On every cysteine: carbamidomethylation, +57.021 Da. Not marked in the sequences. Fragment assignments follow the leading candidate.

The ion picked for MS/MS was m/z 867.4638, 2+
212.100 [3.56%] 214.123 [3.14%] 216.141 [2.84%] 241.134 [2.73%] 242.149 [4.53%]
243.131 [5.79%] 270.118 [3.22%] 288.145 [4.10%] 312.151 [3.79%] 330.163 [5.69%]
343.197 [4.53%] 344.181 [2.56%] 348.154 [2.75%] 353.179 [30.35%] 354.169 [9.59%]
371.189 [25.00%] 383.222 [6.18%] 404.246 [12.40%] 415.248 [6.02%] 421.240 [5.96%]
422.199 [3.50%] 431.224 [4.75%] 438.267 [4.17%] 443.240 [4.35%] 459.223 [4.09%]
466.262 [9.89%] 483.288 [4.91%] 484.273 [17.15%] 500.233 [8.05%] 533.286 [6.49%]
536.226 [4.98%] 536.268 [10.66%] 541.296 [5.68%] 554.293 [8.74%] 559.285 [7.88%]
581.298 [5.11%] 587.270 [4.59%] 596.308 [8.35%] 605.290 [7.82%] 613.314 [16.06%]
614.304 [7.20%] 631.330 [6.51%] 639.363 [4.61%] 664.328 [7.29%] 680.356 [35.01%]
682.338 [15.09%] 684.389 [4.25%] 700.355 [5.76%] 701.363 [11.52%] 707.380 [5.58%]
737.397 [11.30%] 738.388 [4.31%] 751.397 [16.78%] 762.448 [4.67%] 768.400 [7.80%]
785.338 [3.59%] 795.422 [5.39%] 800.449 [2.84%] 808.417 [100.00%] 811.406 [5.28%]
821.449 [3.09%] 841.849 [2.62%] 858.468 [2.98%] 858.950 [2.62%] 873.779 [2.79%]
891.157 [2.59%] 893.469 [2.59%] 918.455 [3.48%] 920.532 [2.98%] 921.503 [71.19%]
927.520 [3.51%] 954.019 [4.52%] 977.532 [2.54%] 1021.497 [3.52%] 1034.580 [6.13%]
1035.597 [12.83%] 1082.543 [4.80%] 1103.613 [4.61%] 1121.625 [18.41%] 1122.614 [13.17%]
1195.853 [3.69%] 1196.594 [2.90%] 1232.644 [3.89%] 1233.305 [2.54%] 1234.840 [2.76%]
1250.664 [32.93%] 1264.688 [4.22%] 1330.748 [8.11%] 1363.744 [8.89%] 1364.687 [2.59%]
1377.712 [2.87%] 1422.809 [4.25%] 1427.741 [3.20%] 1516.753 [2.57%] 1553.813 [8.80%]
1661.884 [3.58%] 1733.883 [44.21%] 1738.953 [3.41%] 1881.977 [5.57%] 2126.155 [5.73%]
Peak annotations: 242.149 -> int(LQ); 243.131 -> b2; 312.151 -> int(LES-H2O); 330.163 -> int(LES); 343.197 -> a3; 348.154 -> int(AFE); 353.179 -> b3-H2O; 354.169 -> b3-NH3; 371.189 -> b3; 404.246 -> y4; 466.262 -> b4-H2O; 484.273 -> b4; 533.286 -> y5; 613.314 -> b5; 680.356 -> y6; 682.338 -> b6-H2O; 700.355 -> b6; 737.397 -> y14-H2O 2+; 751.397 -> y7; 795.422 -> b7-H2O; 808.417 -> y8; 858.468 -> p-H2O 2+; 858.950 -> p-NH3 2+; 921.503 -> y9; 1034.580 -> y10; 1103.613 -> y11-H2O; 1121.625 -> y11; 1232.644 -> y12-H2O; 1250.664 -> y12; 1363.744 -> y13
Proposed peptide: ELQLESLLGAFESLGK (prob. 0.99)
Modifications: none | Molecular formula: C78H128N18O26 | Monoisotopic mass: 1732.9247 Da | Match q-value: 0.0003 | From protein: Proteasome adapter and scaffold protein ECM29 (Ecpas, Q6PDI5) | Protein's organism: Mus musculus | Stretches of unproven order: E1-L2, S13-K16

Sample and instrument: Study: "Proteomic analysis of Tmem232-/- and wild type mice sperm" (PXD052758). Sample: Mus musculus. Experimental condition: material: sperm from caudal epididymis; time: 8 weeks old; multiplexed genotypes: Tmem232 knockout and wild type. Cleavage enzyme: trypsin. The instrument in this experiment was timsTOF Pro. Fragment peaks have been charge-reduced to 1+ wherever their charge could be determined.